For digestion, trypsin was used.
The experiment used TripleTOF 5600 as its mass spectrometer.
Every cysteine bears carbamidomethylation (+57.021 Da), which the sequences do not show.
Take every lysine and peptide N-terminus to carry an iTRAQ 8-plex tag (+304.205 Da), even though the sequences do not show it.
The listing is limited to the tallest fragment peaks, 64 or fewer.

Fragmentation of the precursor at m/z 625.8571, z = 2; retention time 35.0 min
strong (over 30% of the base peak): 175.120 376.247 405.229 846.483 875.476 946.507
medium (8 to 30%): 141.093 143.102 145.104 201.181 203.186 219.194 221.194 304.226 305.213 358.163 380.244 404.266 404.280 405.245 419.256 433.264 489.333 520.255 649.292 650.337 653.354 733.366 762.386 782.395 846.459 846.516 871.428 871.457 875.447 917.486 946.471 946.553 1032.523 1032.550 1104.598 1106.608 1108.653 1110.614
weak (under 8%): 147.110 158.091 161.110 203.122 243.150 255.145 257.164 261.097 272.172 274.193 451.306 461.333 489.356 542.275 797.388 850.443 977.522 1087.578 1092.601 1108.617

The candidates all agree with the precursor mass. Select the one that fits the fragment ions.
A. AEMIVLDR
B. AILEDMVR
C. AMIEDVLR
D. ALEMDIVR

Answer: B

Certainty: 99%
Identified fragments:
376.25  b1
175.12  y1
846.48  b5
405.23  y3
875.48  y7
762.39  y6
520.26  y4
489.33  b2
305.21  tag ion
649.29  y5
358.16  int. LED
461.33  a2
158.09  y1-NH3
977.52  b6
257.16  y2-NH3